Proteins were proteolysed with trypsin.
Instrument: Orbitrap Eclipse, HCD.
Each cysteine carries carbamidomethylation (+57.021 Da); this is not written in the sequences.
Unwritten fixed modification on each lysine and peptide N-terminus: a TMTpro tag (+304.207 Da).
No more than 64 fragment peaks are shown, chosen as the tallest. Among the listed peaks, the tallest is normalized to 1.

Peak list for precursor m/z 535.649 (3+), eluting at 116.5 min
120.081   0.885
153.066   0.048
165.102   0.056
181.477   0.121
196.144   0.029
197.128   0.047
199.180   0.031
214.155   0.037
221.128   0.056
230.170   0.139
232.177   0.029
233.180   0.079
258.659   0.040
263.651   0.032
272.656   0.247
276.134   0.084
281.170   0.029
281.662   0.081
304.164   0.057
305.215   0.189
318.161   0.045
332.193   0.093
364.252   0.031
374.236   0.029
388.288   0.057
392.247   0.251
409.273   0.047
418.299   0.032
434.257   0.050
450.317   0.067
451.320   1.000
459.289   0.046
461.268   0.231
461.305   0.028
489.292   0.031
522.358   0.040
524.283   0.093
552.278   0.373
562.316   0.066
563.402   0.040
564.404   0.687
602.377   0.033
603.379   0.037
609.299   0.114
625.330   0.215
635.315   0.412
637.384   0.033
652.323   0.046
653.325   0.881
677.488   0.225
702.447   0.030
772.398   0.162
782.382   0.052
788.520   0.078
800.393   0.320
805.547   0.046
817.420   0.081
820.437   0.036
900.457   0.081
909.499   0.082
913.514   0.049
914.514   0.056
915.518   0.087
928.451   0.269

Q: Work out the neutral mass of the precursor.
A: It is 1603.925 Da, since (m/z − 1.00728) × 3 gives that value.

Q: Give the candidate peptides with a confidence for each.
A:
* SCTFQLLK (near certain)

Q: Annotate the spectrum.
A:
451.320,y(1)
564.404,y(2)
677.488,y(3)
805.547,y(4)
392.247,b(1)
552.278,b(2)
653.325,b(3)
800.393,b(4)
928.451,b(5)
788.520,y(4)-NH3
635.315,b(3)-H2O
782.382,b(4)-H2O
364.252,a(1)
524.283,a(2)
625.330,a(3)
772.398,a(4)
900.457,a(5)
276.134,int FQ
120.081,imm F
305.215,cleaved tag

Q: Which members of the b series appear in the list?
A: b1, b2, b3, b4 and b5.

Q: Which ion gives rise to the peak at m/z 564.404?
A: m/z 564.404 is due to y(2), that is, the last 2 residues (LK), charge 1+.